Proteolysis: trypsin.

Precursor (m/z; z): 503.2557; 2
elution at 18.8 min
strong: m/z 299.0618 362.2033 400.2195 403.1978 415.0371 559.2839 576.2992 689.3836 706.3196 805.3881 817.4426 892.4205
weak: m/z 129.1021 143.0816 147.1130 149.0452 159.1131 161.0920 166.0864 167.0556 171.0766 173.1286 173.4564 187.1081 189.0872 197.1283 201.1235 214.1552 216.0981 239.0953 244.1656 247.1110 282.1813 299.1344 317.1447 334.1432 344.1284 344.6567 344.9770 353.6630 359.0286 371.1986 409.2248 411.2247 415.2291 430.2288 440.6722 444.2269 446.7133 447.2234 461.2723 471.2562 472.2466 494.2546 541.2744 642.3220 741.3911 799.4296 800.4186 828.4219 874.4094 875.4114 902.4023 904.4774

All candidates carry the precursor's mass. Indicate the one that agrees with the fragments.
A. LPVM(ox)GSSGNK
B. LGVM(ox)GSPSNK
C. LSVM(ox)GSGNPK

(C)
Count the b and y ions that match: 3 for A, 3 for B and 12 for C.

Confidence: 0.99
Peaks accounted for:
- y1 +K, 147.11
- y2 +P, 244.17
- y4 +GN, 415.23
- y6 +GS, 559.28
- y7 +M(ox), 706.32
- y7++, 353.66
- y8 +V, 805.39
- y8++, 403.20
- y9 +S, 892.42
- y9++, 446.71
- b2 +LS, 201.12
- b4 +VM(ox), 447.22
- y1-H2O, 129.10
- y6-H2O, 541.27
- y7-CH4SO, 642.32
- y7-H2O++, 344.66
- y8-CH4SO, 741.39
- y8-CH4SO++, 371.20
- y9-CH4SO, 828.42
- y9-H2O, 874.41
- b3-H2O, 282.18
- a2, 173.13
- p-CH4SO++, 471.26
- p-H2O++, 494.25
- internal SVM(ox), 334.14